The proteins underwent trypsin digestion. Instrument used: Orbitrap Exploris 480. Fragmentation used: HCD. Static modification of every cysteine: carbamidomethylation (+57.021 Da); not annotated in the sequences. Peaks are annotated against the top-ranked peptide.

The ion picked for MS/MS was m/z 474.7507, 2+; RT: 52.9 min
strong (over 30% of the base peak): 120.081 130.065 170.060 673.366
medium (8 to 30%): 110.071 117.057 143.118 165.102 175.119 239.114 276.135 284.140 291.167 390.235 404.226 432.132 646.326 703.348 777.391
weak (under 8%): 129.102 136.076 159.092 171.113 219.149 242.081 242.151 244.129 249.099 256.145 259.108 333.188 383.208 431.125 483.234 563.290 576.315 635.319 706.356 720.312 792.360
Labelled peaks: 291.167: y3, 390.235: y4, 576.315: y5, 673.366: y6, 276.135: b2, 129.102: y1-18, 259.108: b2-17, 244.129: internal VSG, 383.208: internal PWV, 120.081: imm F, 159.092: imm W
Peptide call: FQPWVSGK
Confidence: secure
Modifications: none
Formula: C46H65N11O11
Calculated mass: 947.4865 Da
Precursor mass error: +0.4 ppm
Share of listed intensity explained: 38%
Cleavages seen: 4 of 7
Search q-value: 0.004
Measured neutral mass: 947.487 Da
Residues the ladder does not order: F1-Q2, S6-K8